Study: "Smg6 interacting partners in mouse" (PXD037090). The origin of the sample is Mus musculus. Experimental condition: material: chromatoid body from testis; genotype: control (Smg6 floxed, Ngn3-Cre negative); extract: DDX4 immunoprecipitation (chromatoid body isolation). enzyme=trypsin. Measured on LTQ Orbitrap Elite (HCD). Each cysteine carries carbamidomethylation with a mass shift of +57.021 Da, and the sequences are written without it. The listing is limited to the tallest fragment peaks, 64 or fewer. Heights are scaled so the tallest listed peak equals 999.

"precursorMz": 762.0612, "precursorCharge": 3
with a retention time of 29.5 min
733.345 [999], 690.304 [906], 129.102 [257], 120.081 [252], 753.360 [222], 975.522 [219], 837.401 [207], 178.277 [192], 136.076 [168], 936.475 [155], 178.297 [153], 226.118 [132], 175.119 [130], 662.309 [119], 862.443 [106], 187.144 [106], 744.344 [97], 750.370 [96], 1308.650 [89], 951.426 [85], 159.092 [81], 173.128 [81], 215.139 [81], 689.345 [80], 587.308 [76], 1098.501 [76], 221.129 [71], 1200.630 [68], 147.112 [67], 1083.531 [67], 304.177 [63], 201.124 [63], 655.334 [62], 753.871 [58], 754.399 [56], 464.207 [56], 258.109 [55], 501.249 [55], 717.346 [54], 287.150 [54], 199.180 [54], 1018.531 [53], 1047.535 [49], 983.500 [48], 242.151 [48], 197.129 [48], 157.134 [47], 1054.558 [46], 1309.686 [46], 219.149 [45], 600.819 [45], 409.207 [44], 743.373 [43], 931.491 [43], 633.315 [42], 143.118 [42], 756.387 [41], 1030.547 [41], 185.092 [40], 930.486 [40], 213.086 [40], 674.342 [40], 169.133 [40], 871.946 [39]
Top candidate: TFNLRTELPQFVSYFQHR selected as M+1, probable, 90%
Mods: none
Molecular formula: C106H155N29O28
Calculated monoisotopic mass: 2282.1596 Da
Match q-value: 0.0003
From protein: Tubulin--tyrosine ligase-like protein 12 (Ttll12, Q3UDE2)
Residues: 385-402
Taxon: Mus musculus
Precursor neutral mass: 2283.162 Da (M+1 peak)
Peak assignments: 733.35 y5-17, 120.08 imm F, 975.52 b8, 837.40 y6, 136.08 imm Y, 936.48 y7, 175.12 y1, 862.44 b7, 750.37 y5, 1308.65 y10, 587.31 y4, 221.13 a2, 1200.63 b10, 1083.53 y8, 1054.56 b9-18, 600.82 b10^2